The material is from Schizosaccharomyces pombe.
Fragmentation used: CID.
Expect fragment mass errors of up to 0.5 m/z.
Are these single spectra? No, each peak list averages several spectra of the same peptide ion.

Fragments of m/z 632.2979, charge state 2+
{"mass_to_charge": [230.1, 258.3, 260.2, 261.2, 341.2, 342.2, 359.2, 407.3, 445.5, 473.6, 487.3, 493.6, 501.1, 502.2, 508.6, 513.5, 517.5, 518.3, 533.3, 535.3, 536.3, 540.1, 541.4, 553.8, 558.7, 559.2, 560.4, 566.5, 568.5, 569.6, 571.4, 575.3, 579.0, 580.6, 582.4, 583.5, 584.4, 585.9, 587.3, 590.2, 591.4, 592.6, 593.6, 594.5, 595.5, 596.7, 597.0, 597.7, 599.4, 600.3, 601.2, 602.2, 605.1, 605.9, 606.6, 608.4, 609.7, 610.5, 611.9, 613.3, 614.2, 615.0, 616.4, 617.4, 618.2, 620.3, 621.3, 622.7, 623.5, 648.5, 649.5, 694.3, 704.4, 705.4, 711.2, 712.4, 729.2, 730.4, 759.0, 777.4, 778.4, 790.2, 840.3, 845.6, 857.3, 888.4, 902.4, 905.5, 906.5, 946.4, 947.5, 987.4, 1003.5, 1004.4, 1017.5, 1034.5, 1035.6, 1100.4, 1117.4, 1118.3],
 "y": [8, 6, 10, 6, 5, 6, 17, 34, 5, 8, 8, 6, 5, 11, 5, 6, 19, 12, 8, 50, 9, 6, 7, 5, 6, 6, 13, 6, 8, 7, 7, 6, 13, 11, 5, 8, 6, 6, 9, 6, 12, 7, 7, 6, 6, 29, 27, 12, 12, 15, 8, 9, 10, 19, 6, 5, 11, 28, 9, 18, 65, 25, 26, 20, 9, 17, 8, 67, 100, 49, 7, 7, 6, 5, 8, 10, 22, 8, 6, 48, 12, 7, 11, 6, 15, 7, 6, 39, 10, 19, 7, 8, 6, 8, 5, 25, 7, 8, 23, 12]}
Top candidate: NDEQELQM(ox)LK - very high
Theoretical neutral mass: 1262.5813 Da
Backbone bonds with an ion: 8 of 9
Marked peaks:
260.2  y2
407.3  y3
535.3  y4
648.5  y5
777.4  y6
905.5  y7
1034.5  y8
230.1  b2
359.2  b3
487.3  b4
616.4  b5
729.2  b6
857.3  b7
1004.4  b8
1117.4  b9
888.4  y7-NH3
1017.5  y8-NH3
341.2  b3-H2O
342.2  b3-NH3
711.2  b6-H2O
840.3  b7-NH3
987.4  b8-NH3
1100.4  b9-NH3
623.5  precursor-H2O++
536.3  y4 M+1
649.5  y5 M+1
778.4  y6 M+1
906.5  y7 M+1
1035.6  y8 M+1
1118.3  b9 M+1